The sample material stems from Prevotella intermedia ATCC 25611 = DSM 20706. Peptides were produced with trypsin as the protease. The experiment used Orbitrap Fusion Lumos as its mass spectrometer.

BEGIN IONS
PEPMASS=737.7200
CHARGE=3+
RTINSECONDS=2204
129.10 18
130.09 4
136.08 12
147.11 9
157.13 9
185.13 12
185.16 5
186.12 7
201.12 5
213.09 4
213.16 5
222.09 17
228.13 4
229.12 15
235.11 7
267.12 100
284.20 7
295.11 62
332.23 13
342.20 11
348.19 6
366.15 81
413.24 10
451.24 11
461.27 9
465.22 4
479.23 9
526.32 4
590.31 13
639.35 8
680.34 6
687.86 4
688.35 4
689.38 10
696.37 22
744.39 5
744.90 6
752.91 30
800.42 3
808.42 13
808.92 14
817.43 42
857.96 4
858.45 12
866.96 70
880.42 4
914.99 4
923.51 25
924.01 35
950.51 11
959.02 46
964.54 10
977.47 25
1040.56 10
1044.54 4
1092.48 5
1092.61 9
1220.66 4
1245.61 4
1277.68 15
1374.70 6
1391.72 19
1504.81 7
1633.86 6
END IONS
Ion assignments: 129.10 = y1-H2O; 130.09 = y1-NH3; 136.08 = imm(Y); 147.11 = y1; 157.13 = internal-AI-CO; 185.13 = internal-AI; 185.16 = internal-IV-CO; 186.12 = internal-GK; 201.12 = internal-VE-CO; 213.16 = internal-IV; 228.13 = internal-IN; 229.12 = internal-VE; 235.11 = internal-YA; 267.12 = a2; 284.20 = internal-AIV; 295.11 = b2; 332.23 = y3; 342.20 = internal-IVE; 348.19 = internal-YAI; 366.15 = b3; 413.24 = internal-AIVE; 451.24 = a4; 461.27 = y4; 479.23 = b4; 590.31 = y5; 639.35 = y11(2+); 687.86 = y12-NH3(2+); 689.38 = y6; 696.37 = y12(2+); 744.39 = y13-NH3(2+); 744.90 = y13-NH3(2+)+i; 752.91 = y13(2+); 808.42 = y14-H2O(2+); 808.92 = y14-NH3(2+); 817.43 = y14(2+); 857.96 = y15-H2O(2+); 858.45 = y15-NH3(2+); 866.96 = y15(2+); 914.99 = y16-NH3(2+); 923.51 = y16(2+); 924.01 = y16(2+)+i; 950.51 = y17-NH3(2+); 959.02 = y17(2+); 964.54 = y8; 1040.56 = y18(2+); 1092.61 = y9; 1220.66 = y10; 1277.68 = y11; 1374.70 = y12-NH3; 1391.72 = y12; 1504.81 = y13; 1633.86 = y14
Best match: MYAIVEINGQQFKVEEGKK (confidence 99%)
Monoisotopic mass: 2210.1405 Da | Mass error: -1.1 ppm | Taxon: Prevotella intermedia | Observed mass: 2210.138 Da | Residues whose order the peaks leave open: F12-K13, G17-K18